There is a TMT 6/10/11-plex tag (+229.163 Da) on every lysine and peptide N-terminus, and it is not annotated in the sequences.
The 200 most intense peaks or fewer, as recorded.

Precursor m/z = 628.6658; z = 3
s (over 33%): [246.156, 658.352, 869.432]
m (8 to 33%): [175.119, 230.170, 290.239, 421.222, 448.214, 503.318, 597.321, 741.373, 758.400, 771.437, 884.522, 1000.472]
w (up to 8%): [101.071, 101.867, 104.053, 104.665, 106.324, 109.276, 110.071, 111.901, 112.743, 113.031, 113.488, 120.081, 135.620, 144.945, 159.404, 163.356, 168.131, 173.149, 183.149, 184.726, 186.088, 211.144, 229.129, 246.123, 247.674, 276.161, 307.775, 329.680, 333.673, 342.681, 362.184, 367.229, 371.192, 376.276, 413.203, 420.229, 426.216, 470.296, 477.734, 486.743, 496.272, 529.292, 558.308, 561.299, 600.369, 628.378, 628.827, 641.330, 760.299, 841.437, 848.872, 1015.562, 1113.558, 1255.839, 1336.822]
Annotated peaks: 101.07 -> imm Q, 104.05 -> imm M, 110.07 -> imm H, 175.12 -> y1, 183.15 -> internal LP-CO, 186.09 -> internal GQ, 211.14 -> internal LP, 229.13 -> y2-NH3, 230.17 -> cleaved tag, 246.16 -> y2, 329.68 -> y6(2+), 333.67 -> b4-H2O(2+), 342.68 -> b4(2+), 362.18 -> b5-H2O(2+), 367.23 -> b1, 371.19 -> b5(2+), 413.20 -> internal PLSD, 426.22 -> b6-H2O(2+), 448.21 -> y4, 496.27 -> b2, 561.30 -> y5, 597.32 -> b3, 641.33 -> y6-NH3, 658.35 -> y6, 741.37 -> b5, 771.44 -> y7, 841.44 -> a6, 869.43 -> b6, 884.52 -> y8, 1000.47 -> b7, 1015.56 -> y9, 1113.56 -> b8
Call: HETSGQMLLPLSDAR (99%)
Formula: C77[13C]4H135N22[15N]O26S
Mass error: -1.0 ppm
From protein: Plectin (PLEC, A0A8I3N0L9)
Location: 3946-3960
Protein's organism: Canis lupus
Observed mass: 1882.976 Da
Stretches of unproven order: S12-D13

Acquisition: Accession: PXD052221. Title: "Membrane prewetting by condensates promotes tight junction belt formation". Sample source (organism): Canis lupus familiaris. Sample conditions: strain: MDCK-II. The digest was prepared with trypsin. Measurements were performed with Orbitrap Fusion Lumos as the instrument.